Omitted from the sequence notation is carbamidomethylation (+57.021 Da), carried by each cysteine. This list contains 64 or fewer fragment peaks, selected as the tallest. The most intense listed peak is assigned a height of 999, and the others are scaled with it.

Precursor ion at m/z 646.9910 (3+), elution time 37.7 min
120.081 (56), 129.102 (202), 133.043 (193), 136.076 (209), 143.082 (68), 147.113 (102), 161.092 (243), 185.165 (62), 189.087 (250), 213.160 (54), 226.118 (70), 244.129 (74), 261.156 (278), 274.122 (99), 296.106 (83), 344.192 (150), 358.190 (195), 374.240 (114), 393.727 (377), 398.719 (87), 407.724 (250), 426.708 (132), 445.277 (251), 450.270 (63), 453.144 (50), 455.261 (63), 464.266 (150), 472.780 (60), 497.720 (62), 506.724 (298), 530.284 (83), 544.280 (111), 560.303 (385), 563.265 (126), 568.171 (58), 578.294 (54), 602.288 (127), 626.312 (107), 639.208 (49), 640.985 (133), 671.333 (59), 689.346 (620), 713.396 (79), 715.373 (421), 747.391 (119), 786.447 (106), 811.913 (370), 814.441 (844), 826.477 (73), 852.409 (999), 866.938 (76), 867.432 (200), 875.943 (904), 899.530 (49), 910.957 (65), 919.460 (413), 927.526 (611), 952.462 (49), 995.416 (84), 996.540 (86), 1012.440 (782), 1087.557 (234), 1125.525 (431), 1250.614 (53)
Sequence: TSQERLVLCYEDALNK
Match confidence: high
Modifications: only the fixed ones
Elemental formula: C82H135N23O29S
Calculated monoisotopic mass: 1937.9517 Da
Error: -0.3 ppm
Cleavages seen: 15 of 15
Observed mass: 1937.951 Da
Peaks accounted for:
m/z 852.409: y7+
m/z 875.943: y14++
m/z 814.441: b7+
m/z 1012.440: y8+
m/z 689.346: y6+
m/z 927.526: b8+
m/z 1125.525: y9+
m/z 715.373: b6+
m/z 919.460: y15++
m/z 560.303: y5+
m/z 811.913: y13++
m/z 506.724: y8++
m/z 261.156: y2+
m/z 445.277: y4+
m/z 189.087: b2+
m/z 407.724: b7++
m/z 161.092: a2+
m/z 1087.557: b9+
m/z 136.076: immonium Y
m/z 129.102: y1-H2O+
m/z 867.432: y14-NH3++
m/z 358.190: b6++
m/z 133.043: immonium C(cam)
m/z 464.266: b8++
m/z 640.985: parent-H2O+++
m/z 426.708: y7++
m/z 602.288: b5+
m/z 563.265: y9++
m/z 747.391: y12++
m/z 374.240: y3+
m/z 544.280: b9++
m/z 786.447: a7+
m/z 147.113: y1+
m/z 274.122: int LC
m/z 398.719: b7-H2O++
m/z 995.416: y8-NH3+
m/z 866.938: y14-H2O++
m/z 244.129: y2-NH3+
m/z 455.261: b8-H2O++
m/z 497.720: y8-H2O++
m/z 185.165: int LV-CO
m/z 671.333: y6-H2O+
m/z 568.171: int CYED
m/z 213.160: int LV
m/z 1250.614: b10+
m/z 453.144: int CYE
m/z 899.530: a8+

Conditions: Precursors were fragmented using HCD. The sample consists of synthetic peptides.